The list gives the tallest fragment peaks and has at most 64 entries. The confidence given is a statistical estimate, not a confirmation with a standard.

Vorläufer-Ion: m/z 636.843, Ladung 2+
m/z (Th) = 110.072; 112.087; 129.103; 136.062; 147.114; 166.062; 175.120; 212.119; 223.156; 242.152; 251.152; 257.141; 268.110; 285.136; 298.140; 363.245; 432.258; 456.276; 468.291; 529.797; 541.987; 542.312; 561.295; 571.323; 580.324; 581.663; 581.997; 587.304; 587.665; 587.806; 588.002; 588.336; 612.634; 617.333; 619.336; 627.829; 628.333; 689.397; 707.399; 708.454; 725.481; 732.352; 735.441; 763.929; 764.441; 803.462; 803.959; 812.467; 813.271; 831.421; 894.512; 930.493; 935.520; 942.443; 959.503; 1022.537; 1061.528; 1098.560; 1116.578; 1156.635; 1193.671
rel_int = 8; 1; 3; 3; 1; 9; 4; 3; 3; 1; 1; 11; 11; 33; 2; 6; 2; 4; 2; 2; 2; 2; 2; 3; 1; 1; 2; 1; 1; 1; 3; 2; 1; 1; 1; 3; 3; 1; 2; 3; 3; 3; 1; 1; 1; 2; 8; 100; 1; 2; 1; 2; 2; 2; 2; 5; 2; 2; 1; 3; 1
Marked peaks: 110.072 is imm H | 112.087 is imm R-NH3 | 175.120 is y1 | 223.156 is a2 | 251.152 is b2 | 432.258 is y4 | 627.829 is precursor-H2O(2+) | 628.333 is precursor-NH3(2+) | 1022.537 is y10 | 1098.560 is b11
Rank 1: HISVYPSGTGVR, probability 50%
Neutral mass: 1271.671 Da

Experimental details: The sample analysed here came from Acididesulfobacillus acetoxydans. The protease used was trypsin. Fragment spectra were generated by HCD and measured on Orbitrap Exploris 480.